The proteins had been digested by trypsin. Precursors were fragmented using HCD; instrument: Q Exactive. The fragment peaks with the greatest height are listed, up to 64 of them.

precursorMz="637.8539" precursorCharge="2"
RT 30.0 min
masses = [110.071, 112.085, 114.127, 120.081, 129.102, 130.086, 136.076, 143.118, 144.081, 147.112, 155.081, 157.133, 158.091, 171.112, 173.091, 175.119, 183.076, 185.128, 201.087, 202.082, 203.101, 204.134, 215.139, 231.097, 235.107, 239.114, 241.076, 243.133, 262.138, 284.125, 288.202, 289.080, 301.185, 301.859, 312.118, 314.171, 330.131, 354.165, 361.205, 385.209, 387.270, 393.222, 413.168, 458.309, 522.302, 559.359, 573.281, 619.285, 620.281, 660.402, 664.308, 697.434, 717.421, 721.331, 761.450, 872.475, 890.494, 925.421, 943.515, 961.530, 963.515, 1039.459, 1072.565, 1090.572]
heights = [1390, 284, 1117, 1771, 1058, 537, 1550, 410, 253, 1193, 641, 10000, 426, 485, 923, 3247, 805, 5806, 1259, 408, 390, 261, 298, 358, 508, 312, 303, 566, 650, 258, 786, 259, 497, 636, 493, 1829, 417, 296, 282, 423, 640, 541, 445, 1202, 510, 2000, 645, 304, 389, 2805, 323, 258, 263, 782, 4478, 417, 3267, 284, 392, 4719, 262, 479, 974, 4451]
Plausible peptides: {"AIEAETTTAVLR": "99%"}
PTMs: none
Precursor mass error: +4.3 ppm
Cleavages seen: 10 of 11
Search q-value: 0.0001
Residues whose order the peaks leave open: A1-I2
Annotation: 112.085: immonium R-17, 143.118: internal-AV-28, 155.081: internal-TA-18, 157.133: a2, 158.091: y1-17, 171.112: internal-AV, 173.091: internal-TA, 175.119: y1, 183.076: internal-EA-18, 185.128: b2, 201.087: internal-EA, 203.101: internal-TT, 215.139: internal-IE-28, 231.097: internal-ET, 243.133: internal-IE, 288.202: y2, 312.118: internal-EAE-18, 314.171: b3, 330.131: internal-EAE, 385.209: b4, 387.270: y3, 458.309: y4, 559.359: y5, 660.402: y6, 761.450: y7, 872.475: y8-18, 890.494: y8, 943.515: y9-18, 961.530: y9, 1072.565: y10-18, 1090.572: y10